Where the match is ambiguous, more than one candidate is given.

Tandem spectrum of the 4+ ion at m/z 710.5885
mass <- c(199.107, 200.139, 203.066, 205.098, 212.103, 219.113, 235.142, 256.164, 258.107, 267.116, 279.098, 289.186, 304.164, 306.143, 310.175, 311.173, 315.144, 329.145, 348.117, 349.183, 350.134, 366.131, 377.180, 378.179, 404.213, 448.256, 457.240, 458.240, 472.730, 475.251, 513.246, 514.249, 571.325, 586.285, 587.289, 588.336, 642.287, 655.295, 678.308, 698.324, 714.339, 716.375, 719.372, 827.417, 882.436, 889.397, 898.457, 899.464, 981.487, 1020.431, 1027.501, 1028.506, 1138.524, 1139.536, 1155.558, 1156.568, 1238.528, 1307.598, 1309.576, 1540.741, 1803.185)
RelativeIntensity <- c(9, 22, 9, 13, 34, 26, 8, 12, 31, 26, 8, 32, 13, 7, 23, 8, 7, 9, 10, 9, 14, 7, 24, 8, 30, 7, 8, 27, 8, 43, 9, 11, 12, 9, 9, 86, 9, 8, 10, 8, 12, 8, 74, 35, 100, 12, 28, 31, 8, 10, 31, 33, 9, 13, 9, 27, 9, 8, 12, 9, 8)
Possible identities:
1) AKYGEEPNMFAALAYDSVYMIADAAK, 90%
Modified residues: none
Intensity explained: 47%
Bond coverage: 11 of 25
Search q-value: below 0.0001
From protein: ABC transporter substrate-binding protein (IGS65_000420, A0AAX1K2I9)
Taxon: Streptococcus mutans
Residues the ladder does not order: A1-K2, Y3-E6, P7-N8, F10-A12, L13-V18, A24-K26
Identified fragments: b2 = 200.14, internal AAL = 256.16, internal ADA = 258.11, y3 = 289.19, internal ADAA = 329.15, internal YDS-H2O = 348.12, internal KYG = 349.18, internal YGE = 350.13, internal YDS = 366.13, y4 = 404.21, y5-H2O = 457.24, y5 = 475.25, y6 = 588.34, b12 2+ = 655.30, b6 = 678.31, y7 = 719.37, y8 = 882.44, b8 = 889.40, b9 = 1020.43, b12 = 1309.58
Further peaks fit a co-eluting peptide: ATGFVIPTWQEALQEFYK, 3+, precursor 710.03. Ions: y2 = 310.18, b4 = 377.18, y4 = 586.29, y5 = 714.34, y8 = 1027.50, y9 = 1155.56

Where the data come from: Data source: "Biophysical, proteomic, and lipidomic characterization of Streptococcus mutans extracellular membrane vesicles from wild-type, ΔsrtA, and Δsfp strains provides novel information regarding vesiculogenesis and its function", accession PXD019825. Species sampled: Streptococcus mutans serotype C. Sample conditions: material: cytoplasmic membrane; medium: Terleckyj defined medium; genotype: sfp deletion. Protein digestion was performed with trypsin. Measured on Q Exactive HF.